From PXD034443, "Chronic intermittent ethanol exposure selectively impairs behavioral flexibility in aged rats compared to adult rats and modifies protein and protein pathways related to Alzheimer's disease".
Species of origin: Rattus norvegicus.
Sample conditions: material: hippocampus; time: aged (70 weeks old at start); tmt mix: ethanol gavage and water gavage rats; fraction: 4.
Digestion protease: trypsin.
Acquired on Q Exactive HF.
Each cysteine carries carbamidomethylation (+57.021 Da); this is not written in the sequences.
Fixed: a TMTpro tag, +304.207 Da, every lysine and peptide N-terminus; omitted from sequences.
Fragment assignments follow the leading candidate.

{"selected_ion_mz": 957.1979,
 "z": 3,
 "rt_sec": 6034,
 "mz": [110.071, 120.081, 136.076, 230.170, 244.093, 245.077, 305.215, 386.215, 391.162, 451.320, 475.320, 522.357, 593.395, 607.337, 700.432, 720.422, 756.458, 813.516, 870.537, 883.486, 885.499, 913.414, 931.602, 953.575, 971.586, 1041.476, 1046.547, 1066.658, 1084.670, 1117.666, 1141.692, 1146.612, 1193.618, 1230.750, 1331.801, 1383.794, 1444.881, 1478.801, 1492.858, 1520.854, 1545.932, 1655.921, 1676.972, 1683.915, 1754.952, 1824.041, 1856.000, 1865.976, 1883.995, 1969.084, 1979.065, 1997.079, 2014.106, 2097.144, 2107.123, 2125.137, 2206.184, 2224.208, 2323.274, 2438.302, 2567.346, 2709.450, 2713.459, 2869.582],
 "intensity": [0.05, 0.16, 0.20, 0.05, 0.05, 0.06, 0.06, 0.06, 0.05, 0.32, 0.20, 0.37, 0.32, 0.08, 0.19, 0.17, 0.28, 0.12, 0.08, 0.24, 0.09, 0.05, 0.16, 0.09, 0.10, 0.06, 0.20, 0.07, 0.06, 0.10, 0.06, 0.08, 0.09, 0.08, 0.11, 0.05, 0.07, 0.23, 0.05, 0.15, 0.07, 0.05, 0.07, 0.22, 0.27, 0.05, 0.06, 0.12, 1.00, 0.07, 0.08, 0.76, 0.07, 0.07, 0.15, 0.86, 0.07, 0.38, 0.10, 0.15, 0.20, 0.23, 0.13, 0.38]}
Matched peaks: 386.215 -> y_3; 931.602 -> y_5; 1117.666 -> y_7; 1230.750 -> y_8; 1331.801 -> y_9; 1444.881 -> y_10; 1545.932 -> y_11; 1676.972 -> y_12; 1824.041 -> y_13; 607.337 -> b_3; 720.422 -> b_4; 883.486 -> b_5; 1046.547 -> b_6; 1193.618 -> b_7; 1969.084 -> y_14-H2O; 2869.582 -> p; 120.081 -> F immonium; 136.076 -> Y immonium; 305.215 -> intact tag
Candidates: {"SSQLYYFMTLTLADLKPNR": "99%"}
Modifications: only the fixed ones; Mass error: +0.5 ppm; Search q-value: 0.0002